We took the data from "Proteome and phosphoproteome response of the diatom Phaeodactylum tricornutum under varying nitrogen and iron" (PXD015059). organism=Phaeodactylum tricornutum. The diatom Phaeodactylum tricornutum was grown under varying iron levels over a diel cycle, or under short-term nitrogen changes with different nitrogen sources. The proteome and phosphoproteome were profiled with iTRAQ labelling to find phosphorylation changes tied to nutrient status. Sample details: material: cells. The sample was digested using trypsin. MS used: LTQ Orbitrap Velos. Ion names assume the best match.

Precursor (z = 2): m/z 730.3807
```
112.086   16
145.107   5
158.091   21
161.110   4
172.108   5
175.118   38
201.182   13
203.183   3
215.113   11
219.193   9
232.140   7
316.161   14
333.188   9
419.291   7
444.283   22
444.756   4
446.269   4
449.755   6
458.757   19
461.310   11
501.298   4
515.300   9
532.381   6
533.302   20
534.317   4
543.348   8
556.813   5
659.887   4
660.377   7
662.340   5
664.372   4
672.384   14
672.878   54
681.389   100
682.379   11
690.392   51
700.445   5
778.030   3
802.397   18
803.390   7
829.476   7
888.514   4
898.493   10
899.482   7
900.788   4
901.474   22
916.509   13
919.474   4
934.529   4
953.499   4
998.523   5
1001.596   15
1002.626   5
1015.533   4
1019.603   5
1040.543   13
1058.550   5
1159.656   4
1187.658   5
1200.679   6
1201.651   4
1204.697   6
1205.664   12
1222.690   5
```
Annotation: 175.118 y1 +R, 232.140 y2 +G, 333.188 y3 +T, 446.269 y4 +I, 533.302 y5 +S, 662.340 y6 +E, 461.310 b1 +[iTRAQ8plex]-R, 158.091 y1-NH3, 215.113 y2-NH3, 316.161 y3-NH3, 515.300 y5-H2O, 802.397 y8-H3PO4, 901.474 y9-H3PO4, 543.348 b2-NH3, 700.445 b4-H3PO4, 829.476 b5-H3PO4, 916.509 b6-H3PO4, 458.757 b6-H3PO4++, 1187.658 b9-H3PO4, 532.381 a2, 681.389 p-H3PO4++, 112.086 imm R-NH3
Proposed peptide: [iTRAQ8plex]-RVAS[Phospho]ESITGR
Est. probability: 99%
Mods: an iTRAQ 8-plex tag on the N-terminus and phosphorylation on S4
Elemental formula: C50[13C]7H103N19[15N]O22P
Monoisotopic mass: 1458.7499 Da
Bond coverage: 7 of 9
Protein match: Raptor N-terminal CASPase-like domain-containing protein (PHATR_18549, B5Y4V4)